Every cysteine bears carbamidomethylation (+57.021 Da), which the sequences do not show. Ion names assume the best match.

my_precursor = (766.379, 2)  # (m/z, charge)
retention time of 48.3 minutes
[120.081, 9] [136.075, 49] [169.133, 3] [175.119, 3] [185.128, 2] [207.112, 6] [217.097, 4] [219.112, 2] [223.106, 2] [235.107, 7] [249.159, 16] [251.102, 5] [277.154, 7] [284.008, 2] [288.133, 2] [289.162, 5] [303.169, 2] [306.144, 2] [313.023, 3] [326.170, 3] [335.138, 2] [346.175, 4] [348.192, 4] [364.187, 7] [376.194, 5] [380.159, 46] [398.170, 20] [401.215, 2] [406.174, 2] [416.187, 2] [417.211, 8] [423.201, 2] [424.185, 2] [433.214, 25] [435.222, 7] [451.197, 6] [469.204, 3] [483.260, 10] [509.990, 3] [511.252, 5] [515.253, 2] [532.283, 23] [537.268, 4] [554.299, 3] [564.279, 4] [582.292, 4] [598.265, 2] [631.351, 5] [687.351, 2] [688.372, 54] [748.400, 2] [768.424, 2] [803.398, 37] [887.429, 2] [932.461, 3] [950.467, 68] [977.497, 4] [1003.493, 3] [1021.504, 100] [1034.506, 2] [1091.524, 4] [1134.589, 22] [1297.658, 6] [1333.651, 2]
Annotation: imm. F = 120.081, imm. Y = 136.075, y1 = 175.119, internal-IA = 185.128, a2 = 207.112, b2-H2O = 217.097, internal-AF = 219.112, internal-SY-CO = 223.106, b2 = 235.107, internal-YI-CO = 249.159, internal-SY = 251.102, internal-YI = 277.154, y3 = 289.162, internal-SYI-H2O = 346.175, internal-YIA = 348.192, internal-SYI = 364.187, y4 = 376.194, b3-H2O = 380.159, b3 = 398.170, y5-NH3 = 416.187, y5 = 433.214, internal-SYIA = 435.222, a4 = 483.260, b4 = 511.252, y6-NH3 = 515.253, y6 = 532.283, a5 = 554.299, b5-H2O = 564.279, b5 = 582.292, y7 = 631.351, y8 = 688.372, y9 = 803.398, y10-H2O = 932.461, y10 = 950.467, y11-H2O = 1003.493, y11 = 1021.504, y12 = 1134.589, y13 = 1297.658
Interpretation: FSYIAFDGVVGSGGR (firm, 99%)
Modified residues: none
Molecular formula: C70H102N18O21
Residues whose order the peaks leave open: F1-S2

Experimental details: The sample material stems from Homo sapiens. Fragmentation | HCD.